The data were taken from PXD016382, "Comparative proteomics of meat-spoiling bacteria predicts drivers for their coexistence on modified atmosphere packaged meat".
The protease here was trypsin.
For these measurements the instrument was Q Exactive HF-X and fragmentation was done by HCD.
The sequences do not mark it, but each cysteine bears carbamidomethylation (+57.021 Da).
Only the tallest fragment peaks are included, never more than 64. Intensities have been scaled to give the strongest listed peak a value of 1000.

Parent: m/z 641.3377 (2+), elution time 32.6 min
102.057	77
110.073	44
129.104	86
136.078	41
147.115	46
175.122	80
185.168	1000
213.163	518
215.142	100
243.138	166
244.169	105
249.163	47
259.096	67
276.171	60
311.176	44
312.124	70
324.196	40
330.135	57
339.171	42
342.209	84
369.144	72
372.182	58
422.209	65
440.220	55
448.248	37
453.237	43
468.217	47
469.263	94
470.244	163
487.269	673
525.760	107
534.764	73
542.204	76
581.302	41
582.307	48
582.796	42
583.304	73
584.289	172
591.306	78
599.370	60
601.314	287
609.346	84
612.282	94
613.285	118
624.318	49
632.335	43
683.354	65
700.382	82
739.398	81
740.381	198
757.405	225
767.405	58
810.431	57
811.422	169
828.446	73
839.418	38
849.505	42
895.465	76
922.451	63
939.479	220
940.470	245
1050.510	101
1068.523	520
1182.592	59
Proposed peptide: no confident match
Observed mass: 1280.661 Da